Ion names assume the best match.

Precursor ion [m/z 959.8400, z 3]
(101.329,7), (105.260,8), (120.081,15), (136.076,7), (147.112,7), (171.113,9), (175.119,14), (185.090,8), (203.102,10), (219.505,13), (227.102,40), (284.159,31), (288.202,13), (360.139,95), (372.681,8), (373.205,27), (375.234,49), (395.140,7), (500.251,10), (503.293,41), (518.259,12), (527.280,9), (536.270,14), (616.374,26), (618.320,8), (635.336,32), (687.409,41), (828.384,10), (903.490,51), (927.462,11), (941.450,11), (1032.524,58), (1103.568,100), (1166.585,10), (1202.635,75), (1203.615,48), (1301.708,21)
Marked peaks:
| m/z | ion |
|---|---|
| 175.12 | y1+ +R |
| 288.20 | y2+ +L |
| 375.23 | y3+ +S |
| 503.29 | y4+ +Q |
| 616.37 | y5+ +L |
| 687.41 | y6+ +A |
| 903.49 | y8+ +SE |
| 1032.52 | y9+ +E |
| 1103.57 | y10+ +A |
| 1202.64 | y11+ +V |
| 1301.71 | y12+ +V |
| 203.10 | b2+ +TT |
| 373.21 | b4+ +VA |
| 536.27 | b5+ +Y |
| 635.34 | b6+ +V |
| 185.09 | b2-H2O+ |
| 284.16 | b3-H2O+ |
| 518.26 | b5-H2O+ |
| 171.11 | internal VA |
| 136.08 | Imm-Y |
Top hit: TTVAYVINEASQGQLVVAESEALQSLR via the M+1 peak
Est. probability: 0.85
Not ruled out: nothing close
Modifications: none
Calculated mass: 2875.4927 Da
Protein: Mitogen-activated protein kinase kinase kinase 5 (MAP3K5, Q99683)
Position in protein: 91-117
Neutral mass: 2876.498 Da (M+1 peak)

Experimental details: The sample comes from Homo sapiens. Sample conditions: tag: FLAG. Proteolytic enzyme: trypsin. Ions fragmented via HCD.